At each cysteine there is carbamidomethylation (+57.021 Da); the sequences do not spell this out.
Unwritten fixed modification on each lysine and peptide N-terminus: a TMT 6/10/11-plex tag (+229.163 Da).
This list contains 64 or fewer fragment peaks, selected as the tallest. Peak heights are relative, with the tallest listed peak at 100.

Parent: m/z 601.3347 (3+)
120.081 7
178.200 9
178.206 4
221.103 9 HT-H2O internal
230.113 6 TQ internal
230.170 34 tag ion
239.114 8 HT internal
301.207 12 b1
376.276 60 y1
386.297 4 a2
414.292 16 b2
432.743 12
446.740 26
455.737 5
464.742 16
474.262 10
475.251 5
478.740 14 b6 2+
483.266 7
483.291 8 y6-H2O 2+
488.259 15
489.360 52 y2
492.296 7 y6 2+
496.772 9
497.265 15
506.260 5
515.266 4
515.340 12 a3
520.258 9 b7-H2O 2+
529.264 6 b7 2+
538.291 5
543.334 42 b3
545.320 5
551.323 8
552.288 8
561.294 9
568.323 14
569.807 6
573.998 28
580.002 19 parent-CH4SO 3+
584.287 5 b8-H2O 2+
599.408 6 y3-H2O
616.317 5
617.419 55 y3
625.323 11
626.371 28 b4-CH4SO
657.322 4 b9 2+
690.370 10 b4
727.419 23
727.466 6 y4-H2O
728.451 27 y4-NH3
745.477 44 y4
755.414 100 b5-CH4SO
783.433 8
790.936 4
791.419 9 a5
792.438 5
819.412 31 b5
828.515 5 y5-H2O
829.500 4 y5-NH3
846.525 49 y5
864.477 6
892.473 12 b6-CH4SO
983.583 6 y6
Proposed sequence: ALEM(ox)EHTQQLK
Confidence in the match: 99%
Other candidates: -
Molecular formula: C72[13C]8H134N18[15N]2O24S
Intensity explained: 71%
Bond coverage: 10 of 10
Source protein: Dysbindin (Dtnbp1, Q91WZ8)
Protein's organism: Mus musculus
Order not shown by the fragments: none

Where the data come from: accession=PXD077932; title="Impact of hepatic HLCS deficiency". Sampled organism(s): Mus musculus. Recorded for this sample: run type: fraction series; material: liver; genotype: Hlcs floxed; time: 24 h fasted; tmt mix: eGFP-injected control and iCre-injected Hlcs liver knockout; fraction: 14. The protease here was trypsin. Peptides were fragmented with HCD and the spectra were recorded on Orbitrap Fusion Lumos.